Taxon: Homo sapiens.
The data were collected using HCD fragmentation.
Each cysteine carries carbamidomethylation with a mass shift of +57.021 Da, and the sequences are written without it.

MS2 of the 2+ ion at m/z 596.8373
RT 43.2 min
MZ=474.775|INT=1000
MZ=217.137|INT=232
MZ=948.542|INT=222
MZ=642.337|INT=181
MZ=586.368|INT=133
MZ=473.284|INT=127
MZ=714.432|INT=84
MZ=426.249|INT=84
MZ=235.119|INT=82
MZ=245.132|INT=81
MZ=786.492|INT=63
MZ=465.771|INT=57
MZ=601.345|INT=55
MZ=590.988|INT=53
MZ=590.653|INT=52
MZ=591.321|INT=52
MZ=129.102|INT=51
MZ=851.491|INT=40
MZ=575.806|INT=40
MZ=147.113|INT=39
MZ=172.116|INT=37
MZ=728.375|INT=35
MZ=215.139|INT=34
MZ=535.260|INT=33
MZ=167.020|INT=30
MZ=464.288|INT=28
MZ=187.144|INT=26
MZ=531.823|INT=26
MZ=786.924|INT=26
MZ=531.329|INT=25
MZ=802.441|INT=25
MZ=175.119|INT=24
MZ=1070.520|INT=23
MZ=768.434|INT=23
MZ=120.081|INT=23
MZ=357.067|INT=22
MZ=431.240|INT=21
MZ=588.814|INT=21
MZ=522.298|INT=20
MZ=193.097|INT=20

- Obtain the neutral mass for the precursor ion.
  1191.660 Da. Working: subtract the proton mass 1.00728 from the m/z, then multiply by 2.

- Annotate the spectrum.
  120.081 is Imm-F, 129.102 is y1-H2O, 147.113 is y1, 217.137 is a2, 235.119 is int(PH), 245.132 is b2, 426.249 is y7++, 464.288 is y4, 474.775 is y8++, 601.345 is y5, 714.432 is y6, 851.491 is y7, 948.542 is y8

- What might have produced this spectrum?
  MLPHLHFGLK, confident

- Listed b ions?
  b2.

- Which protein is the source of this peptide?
  Lysine--tRNA ligase (KARS1, Q15046), residues 212 to 221.